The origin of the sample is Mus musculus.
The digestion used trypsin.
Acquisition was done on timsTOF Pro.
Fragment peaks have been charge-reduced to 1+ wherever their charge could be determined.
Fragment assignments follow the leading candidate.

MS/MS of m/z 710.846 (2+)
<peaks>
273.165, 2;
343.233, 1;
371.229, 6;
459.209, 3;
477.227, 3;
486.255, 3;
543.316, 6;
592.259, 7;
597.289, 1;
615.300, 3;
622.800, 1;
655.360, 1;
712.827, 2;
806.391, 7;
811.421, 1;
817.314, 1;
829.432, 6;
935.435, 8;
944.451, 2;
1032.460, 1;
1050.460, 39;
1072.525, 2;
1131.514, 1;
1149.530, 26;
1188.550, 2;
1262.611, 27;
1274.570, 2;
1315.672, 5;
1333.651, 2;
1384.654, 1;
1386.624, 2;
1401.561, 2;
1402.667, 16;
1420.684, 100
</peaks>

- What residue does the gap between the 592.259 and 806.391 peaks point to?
  A gap of 214.132 fits lysine (K) with hydroxyisobutyrylation, residue mass 214.132.

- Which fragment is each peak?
  477.23 y4, 592.26 y5, 806.39 y6, 935.44 y7, 1050.46 y8, 1149.53 y9, 1262.61 y10, 1333.65 y11, 371.23 b4, 486.26 b5, 615.30 b6, 829.43 b7, 944.45 b8, 1072.53 b9, 1274.57 b11, 1131.51 y9-H2O, 622.80 y10-H2O++, 597.29 b6-H2O, 811.42 b7-H2O, 343.23 a4, 1420.68 precursor, 459.21 int(DEK(hib))

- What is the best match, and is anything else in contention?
  SALVDEK(hib)DQDSK
Certainty: 90%